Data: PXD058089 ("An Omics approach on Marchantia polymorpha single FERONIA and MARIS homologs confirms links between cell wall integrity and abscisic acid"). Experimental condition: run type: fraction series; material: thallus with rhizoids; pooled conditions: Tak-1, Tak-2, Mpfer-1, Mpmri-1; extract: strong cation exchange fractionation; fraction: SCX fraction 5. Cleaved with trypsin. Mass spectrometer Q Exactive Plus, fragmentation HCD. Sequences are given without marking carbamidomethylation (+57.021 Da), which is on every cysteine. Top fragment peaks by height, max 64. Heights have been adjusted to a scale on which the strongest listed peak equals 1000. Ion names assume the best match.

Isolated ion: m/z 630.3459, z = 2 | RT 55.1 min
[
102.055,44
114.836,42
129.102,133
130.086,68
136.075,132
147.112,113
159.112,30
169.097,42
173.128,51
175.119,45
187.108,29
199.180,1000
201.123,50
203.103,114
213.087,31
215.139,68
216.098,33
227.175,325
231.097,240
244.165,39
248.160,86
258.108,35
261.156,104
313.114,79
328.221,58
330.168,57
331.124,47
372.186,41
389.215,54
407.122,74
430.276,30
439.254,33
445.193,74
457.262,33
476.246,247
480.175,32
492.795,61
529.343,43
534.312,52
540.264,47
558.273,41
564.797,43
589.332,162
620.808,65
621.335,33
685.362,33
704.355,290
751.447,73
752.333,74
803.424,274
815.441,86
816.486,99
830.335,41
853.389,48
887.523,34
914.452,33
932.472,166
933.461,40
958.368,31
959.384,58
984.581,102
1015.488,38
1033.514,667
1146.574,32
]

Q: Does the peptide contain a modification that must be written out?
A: None.

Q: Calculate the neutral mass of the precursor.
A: The calculation (m/z − 1.00728) × 2 returns 1258.677 Da.

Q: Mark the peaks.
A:
147.112  y1 +K
261.156  y2 +N
389.215  y3 +Q
476.246  y4 +S
589.332  y5 +I
704.355  y6 +D
803.424  y7 +V
932.472  y8 +E
1033.514  y9 +T
227.175  b2 +LI
328.221  b3 +T
457.262  b4 +E
129.102  y1-H2O
130.086  y1-NH3
372.186  y3-NH3
914.452  y8-H2O
564.797  y10-H2O^2
439.254  b4-H2O
199.180  a2
621.335  parent-H2O^2
173.128  internal-IS-CO
201.123  internal-IS
203.103  internal-TE-CO
213.087  internal-TE-H2O
215.139  internal-IT
216.098  internal-SQ
231.097  internal-TE
330.168  internal-TEV
445.193  internal-TEVD
102.055  E immonium

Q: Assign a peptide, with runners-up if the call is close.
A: LITEVDISQNK
Confidence: near certain